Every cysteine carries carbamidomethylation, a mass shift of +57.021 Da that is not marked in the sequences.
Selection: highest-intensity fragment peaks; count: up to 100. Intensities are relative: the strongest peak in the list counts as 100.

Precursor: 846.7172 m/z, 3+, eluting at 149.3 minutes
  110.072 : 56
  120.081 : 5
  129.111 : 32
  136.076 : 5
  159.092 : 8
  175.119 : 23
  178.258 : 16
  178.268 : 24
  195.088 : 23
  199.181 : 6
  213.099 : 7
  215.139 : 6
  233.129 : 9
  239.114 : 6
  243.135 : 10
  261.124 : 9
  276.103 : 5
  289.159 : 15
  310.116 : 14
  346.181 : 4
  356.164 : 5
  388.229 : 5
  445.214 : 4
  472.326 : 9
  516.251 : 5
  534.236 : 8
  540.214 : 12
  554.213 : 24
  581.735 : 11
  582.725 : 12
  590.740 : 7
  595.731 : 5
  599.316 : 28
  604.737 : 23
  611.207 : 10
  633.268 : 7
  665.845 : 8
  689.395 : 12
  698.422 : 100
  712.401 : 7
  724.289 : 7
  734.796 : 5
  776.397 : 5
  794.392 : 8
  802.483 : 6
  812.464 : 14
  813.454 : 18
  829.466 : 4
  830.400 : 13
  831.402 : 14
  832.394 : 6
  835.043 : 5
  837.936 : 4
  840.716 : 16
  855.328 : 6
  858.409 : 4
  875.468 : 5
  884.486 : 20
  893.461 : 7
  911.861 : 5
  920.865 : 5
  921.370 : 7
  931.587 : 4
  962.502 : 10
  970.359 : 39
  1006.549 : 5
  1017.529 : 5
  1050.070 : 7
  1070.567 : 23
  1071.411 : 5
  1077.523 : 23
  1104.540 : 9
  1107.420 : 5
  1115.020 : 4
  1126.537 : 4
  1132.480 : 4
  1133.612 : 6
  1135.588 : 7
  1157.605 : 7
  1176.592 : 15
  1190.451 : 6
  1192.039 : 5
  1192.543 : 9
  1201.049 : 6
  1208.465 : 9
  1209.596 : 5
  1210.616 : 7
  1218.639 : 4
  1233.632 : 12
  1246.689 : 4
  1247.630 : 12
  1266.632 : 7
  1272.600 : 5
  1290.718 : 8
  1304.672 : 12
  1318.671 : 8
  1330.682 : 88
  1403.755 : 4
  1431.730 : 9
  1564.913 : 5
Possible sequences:
  HGN(deam)GEDIMDHTPYWADPELALR, near certain
Monoisotopic mass: 2537.1281 Da
Mass error: +0.6 ppm
Intensity explained: 56%
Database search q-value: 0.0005
Annotated peaks:
175.119 y1
472.326 y4
698.422 y6
813.454 y7
884.486 y8
1070.567 y9
1233.632 y10
1330.682 y11
665.845 y11^2
1431.730 y12
1115.020 y19^2
1201.049 y21^2
195.088 b2
310.116 b3
611.207 b6
724.289 b7
855.328 b8
970.359 b9
1107.420 b10
554.213 b10^2
1208.465 b11
604.737 b11^2
734.796 b13^2
920.865 b16^2
1192.039 y21-H2O^2
1190.451 b11-H2O
595.731 b11-H2O^2
911.861 b16-H2O^2
840.716 prec-H2O^3
215.139 int(EL-CO)
233.129 int(PY-CO)
239.114 int(HT)
243.135 int(EL)
261.124 int(PY)
633.268 int(PYWAD)
110.072 H immonium
136.076 Y immonium
159.092 W immonium
921.370 b16^2 iso1
1192.543 y21-H2O^2 iso1

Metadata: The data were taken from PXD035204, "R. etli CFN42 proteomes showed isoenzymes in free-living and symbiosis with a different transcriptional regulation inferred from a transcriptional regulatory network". The sample was prepared from Rhizobium etli CFN 42. The sample: strain: CFN42; material: free-living cells; setting: free-living culture; time: 6 h growth; medium: minimal medium with ammonium chloride and succinate. Enzyme used for proteolysis: trypsin. Instrument: LTQ, HCD.